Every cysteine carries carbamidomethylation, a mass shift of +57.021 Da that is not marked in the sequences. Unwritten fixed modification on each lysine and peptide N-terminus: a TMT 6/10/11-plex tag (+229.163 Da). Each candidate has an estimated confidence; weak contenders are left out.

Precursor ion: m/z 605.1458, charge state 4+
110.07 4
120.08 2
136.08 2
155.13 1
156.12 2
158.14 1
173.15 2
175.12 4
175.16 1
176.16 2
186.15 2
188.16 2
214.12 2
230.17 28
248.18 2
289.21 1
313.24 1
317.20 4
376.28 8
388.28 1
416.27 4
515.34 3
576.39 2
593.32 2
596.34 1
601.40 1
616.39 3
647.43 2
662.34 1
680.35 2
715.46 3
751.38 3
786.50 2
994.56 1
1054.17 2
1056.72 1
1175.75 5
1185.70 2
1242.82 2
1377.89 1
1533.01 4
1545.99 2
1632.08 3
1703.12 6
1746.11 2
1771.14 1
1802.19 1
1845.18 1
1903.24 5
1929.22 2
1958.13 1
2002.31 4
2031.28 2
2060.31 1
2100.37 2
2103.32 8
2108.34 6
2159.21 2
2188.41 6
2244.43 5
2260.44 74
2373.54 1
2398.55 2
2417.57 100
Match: SVVTVAVKGNKASIK (prob. 0.99)
Error: -0.5 ppm | Backbone bonds with an ion: 12 of 14 | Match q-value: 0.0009 | Protein: Zinc finger protein 638 (ZNF638, Q14966)
Ions assigned: 376.28 y1; 576.39 y3; 647.43 y4; 1175.75 y7; 1533.01 y8; 1632.08 y9; 1703.12 y10; 1802.19 y11; 601.40 y11³⁺; 1903.24 y12; 2002.31 y13; 317.20 b1; 416.27 b2; 515.34 b3; 616.39 b4; 715.46 b5; 786.50 b6; 1242.82 b8; 1771.14 b11; 1929.22 b13; 289.21 a1; 388.28 a2; 2417.57 parent; 230.17 cleaved tag

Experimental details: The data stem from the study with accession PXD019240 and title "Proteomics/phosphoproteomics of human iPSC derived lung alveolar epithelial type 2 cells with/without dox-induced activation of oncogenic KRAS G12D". Source organism: Homo sapiens. Recorded for this sample: strain: iPSC line with NKX2-1 GFP and SFTPC tdTomato reporters; material: iPSC-derived alveolar epithelial type 2 cells; genotype: doxycycline-inducible KRAS G12D in AAVS1; extract: whole proteome; tmt mix: doxycycline vs vehicle. Enzyme used for proteolysis: trypsin. The mass spectrometer was Q Exactive HF-X. Fragment m/z values are singly charged equivalents where a charge could be assigned, and as recorded otherwise.